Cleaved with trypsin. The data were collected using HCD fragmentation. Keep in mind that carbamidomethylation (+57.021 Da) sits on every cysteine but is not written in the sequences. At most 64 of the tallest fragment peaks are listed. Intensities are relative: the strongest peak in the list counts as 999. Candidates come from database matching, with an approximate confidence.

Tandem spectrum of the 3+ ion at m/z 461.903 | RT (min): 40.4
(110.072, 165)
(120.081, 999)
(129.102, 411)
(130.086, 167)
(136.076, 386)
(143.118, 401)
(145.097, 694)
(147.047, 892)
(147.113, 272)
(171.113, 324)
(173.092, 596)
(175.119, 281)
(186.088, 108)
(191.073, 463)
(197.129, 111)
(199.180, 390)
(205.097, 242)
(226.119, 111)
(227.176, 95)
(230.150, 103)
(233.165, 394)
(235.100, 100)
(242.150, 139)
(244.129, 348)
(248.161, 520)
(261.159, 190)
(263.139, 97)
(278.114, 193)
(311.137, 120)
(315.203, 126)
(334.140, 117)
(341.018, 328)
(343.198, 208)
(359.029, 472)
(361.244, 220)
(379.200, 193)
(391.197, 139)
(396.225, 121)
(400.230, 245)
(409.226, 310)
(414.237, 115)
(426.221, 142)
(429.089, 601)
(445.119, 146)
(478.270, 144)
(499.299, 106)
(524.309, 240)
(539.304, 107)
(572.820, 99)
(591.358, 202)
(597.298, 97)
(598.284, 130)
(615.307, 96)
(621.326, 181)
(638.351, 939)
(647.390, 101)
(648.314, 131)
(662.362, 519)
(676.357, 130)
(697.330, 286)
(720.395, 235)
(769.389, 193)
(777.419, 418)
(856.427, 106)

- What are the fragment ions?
  147.113: y1 | 248.161: y2 | 361.244: y3 | 524.309: y4 | 638.351: y5 | 769.389: y6 | 856.427: y7 | 173.092: b2 | 244.129: b3 | 343.198: b4 | 414.237: b5 | 615.307: b7 | 129.102: y1-H2O | 130.086: y1-NH3 | 230.150: y2-H2O | 621.326: y5-NH3 | 226.119: b3-H2O | 396.225: b5-H2O | 597.298: b7-H2O | 598.284: b7-NH3 | 145.097: a2 | 315.203: a4 | 242.150: internal-AAV | 391.197: internal-NYL | 136.076: immonium Y

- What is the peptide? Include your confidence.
  1. TAAVANSMNYLTK: almost certain, 99%

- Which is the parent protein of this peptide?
  UDP-glucose:glycoprotein glucosyltransferase 1 (UGGT1, Q9NYU2), residues 732 to 744.

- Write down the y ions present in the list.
  y1, y2, y3, y4, y5, y6 and y7.

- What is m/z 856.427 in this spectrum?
  The identity of the m/z 856.427 peak is y7: the last 7 residues (SMNYLTK), charge 1+.

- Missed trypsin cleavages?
  It has none.